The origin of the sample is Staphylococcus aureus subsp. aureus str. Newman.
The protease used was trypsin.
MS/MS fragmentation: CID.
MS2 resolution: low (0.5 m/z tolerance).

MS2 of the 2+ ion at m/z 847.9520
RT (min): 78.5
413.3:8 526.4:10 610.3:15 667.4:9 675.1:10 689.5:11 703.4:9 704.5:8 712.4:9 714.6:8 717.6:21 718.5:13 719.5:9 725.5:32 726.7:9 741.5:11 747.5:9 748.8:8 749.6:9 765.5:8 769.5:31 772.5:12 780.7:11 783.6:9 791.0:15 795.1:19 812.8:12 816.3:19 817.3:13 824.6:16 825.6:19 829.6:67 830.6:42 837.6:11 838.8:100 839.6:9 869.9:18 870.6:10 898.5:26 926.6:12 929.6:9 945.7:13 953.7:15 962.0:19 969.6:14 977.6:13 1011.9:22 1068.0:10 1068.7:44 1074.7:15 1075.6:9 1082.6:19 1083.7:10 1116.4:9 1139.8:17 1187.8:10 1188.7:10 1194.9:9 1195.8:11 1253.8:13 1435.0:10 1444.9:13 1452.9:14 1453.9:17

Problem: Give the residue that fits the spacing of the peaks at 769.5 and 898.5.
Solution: That is a gap of 129.0, so it matches glutamate (E) (residue mass 129.0).

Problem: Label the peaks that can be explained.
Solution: 413.3 [y3 +VER[Label:13C(6)15N(4)]], 526.4 [y4 +I], 712.4 [y6 +SV], 769.5 [y7 +G], 898.5 [y8 +E], 1011.9 [y9 +L], 1068.7 [y10 +G], 1139.8 [y11 +A], 1253.8 [y12 +N], 1453.9 [y14 +AE], 926.6 [b9], 610.3 [b6-NH3], 667.4 [b7-NH3], 838.8 [precursor-H2O 2+]

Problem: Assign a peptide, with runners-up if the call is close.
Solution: QIAENAGLEGSVIVER[Label:13C(6)15N(4)] - almost certain

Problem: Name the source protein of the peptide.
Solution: Chaperonin GroEL (groEL, A6QIM7), residues 450 to 465.

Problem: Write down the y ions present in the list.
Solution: y3, y4, y6, y7, y8, y9, y10, y11, y12 and y14.

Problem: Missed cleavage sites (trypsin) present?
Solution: No, none.

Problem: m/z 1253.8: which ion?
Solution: The peak at m/z 1253.8 is the ion y12, which here means the last 12 residues (NAGLEGSVIVER), charge 1+.